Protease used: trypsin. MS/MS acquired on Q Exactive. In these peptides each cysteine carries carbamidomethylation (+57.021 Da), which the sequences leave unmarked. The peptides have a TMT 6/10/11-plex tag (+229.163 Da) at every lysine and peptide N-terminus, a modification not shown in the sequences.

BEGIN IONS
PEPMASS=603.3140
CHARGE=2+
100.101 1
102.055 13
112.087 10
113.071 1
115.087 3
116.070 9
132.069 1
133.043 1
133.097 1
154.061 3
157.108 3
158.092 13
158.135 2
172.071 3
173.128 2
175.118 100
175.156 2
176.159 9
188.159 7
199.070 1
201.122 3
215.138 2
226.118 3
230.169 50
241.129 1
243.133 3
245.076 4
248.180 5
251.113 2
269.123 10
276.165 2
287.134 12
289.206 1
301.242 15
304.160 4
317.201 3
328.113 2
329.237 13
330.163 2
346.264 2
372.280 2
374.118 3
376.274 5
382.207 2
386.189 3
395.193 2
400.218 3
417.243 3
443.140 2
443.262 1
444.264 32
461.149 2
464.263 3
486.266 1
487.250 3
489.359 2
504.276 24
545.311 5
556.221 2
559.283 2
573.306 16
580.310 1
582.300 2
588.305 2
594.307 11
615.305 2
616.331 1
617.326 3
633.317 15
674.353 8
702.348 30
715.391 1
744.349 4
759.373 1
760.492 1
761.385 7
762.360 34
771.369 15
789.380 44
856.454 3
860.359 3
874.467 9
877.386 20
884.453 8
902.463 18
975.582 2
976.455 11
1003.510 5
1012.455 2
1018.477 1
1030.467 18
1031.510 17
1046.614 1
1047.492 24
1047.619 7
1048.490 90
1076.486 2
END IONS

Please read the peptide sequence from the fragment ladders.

The precursor ion (m/z 603.3140, charge 2+) has a neutral mass of 1204.613 Da.

With water plus a proton (19.018) as the starting point, the y ladder from the C-terminus reads:
y1 175.118: +156.100 = R
y2 304.160: +129.042 = E
y3 417.243: +113.083 = L/I
y4 504.276: +87.033 = S
y5 633.317: +129.041 = E
y6 762.360: +129.043 = E
y7 877.386: +115.026 = D
Last y -> MH+ (whole peptide): 328.23 = V with the terminal +229.16

Reading from the N-terminal end, the b series starts at a proton (1.007):
b1 329.237: +328.230 = V with the terminal +229.16
b2 444.264: +115.027 = D
b3 573.306: +129.042 = E
b4 702.348: +129.042 = E
b5 789.380: +87.032 = S
b6 902.463: +113.083 = L/I
b7 1031.510: +129.047 = E
Between the last b ion and the whole peptide (MH+ - H2O): 156.10 = R

The peptide VDEESLER is the match, with a theoretical mass of 1204.614 Da. Caveat: nothing in these steps tells L from I.

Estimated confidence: high
Fragment matches:
175.118  y1
230.169  intact tag
789.380  b5
762.360  y6
444.264  b2
702.348  b4
504.276  y4
877.386  y7
902.463  b6
1031.510  b7
573.306  b3
301.242  a1
633.317  y5
771.369  b5-18
158.092  y1-17
102.055  E immonium
329.237  b1
287.134  y2-17
594.307  precursor-18^2+
112.087  R-17 immonium
874.467  a6
674.353  a4
884.453  b6-18
761.385  a5
1003.510  a7
545.311  a3
744.349  y6-18
304.160  y2
245.076  int(DE)
860.359  y7-17
201.122  int(SL)
400.218  y3-17
243.133  int(LE)
374.118  int(DEE)
417.243  y3
157.108  y1-18
487.250  y4-17
173.128  int(SL-28)
461.149  int(DEES)
215.138  int(LE-28)
330.163  int(ESL)
615.305  y5-18
486.266  y4-18